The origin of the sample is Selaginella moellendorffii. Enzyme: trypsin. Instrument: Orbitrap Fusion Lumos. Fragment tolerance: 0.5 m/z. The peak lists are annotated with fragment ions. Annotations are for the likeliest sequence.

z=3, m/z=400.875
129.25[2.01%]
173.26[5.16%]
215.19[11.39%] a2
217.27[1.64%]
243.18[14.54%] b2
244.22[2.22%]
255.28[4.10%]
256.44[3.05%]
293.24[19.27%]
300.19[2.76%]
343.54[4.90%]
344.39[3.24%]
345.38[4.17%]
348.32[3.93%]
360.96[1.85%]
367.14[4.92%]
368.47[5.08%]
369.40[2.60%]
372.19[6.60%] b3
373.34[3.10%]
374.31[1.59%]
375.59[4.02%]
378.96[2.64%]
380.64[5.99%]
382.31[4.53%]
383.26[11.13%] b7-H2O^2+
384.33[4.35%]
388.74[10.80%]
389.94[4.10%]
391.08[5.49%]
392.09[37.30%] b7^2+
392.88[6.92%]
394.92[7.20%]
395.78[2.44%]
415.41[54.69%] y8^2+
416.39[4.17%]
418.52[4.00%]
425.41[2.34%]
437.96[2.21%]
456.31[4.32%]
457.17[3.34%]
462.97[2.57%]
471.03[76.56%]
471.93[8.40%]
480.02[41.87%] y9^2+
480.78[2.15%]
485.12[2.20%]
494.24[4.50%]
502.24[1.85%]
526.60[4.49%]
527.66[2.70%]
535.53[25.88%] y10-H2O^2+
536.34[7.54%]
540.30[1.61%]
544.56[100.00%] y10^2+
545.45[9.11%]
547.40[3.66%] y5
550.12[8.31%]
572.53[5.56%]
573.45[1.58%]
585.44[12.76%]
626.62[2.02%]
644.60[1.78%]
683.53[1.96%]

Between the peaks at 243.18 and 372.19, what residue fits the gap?
The step is 129.01; glutamate (E) has residue mass 129.04 and matches it.

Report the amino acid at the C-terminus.
Lysine [K].

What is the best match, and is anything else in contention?
IEEPGKEEAAK (confident)

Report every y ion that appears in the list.
y5, y8, y9 and y10.

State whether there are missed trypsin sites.
Missed sites: 1, after K6.

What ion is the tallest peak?
The ion y10^2+ accounts for m/z 544.56: the last 10 residues (EEPGKEEAAK), charge 2+.